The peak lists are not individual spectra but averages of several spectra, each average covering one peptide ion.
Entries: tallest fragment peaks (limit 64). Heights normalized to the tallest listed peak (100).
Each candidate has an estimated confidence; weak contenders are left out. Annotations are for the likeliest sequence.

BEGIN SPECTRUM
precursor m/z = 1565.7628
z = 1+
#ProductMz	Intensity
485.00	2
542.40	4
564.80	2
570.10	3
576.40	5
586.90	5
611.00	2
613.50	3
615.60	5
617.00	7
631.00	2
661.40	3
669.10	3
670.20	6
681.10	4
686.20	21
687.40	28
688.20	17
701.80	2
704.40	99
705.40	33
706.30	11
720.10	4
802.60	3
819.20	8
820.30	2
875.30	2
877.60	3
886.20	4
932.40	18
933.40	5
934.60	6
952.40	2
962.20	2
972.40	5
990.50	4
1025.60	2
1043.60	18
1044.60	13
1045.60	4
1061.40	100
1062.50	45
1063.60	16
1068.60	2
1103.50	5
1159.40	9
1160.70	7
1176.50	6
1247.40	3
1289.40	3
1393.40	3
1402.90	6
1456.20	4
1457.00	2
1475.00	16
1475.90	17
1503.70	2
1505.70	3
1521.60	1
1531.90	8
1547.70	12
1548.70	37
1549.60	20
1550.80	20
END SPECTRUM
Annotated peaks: 1061.40 [y8]; 704.40 [y5]; 1062.50 [y8 isotope]; 1548.70 [precursor-NH3]; 705.40 [y5 isotope]; 687.40 [y5-NH3]; 686.20 [y5-H2O]; 1043.60 [y8-H2O]; 932.40 [y7]; 1044.60 [y8-H2O isotope]; 1547.70 [precursor-H2O]; 1159.40 [y9-NH3]; 819.20 [y6]; 933.40 [y7 isotope]; 972.40 [b8-H2O]; 820.30 [y6 isotope]
Sequence: YIIDELDQIC[+57.0215]QR (0.99)
Mods: carbamidomethylation on C10; Formula: C67H108N18O23S; Calculated mass: 1564.7555 Da; Explained intensity: 63%; Bonds covered: 4 of 11; Protein's organism: Escherichia coli

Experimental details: Source organism: Escherichia coli. Fragment ions were generated by CID. Fragment m/z values are accurate only to about 0.5.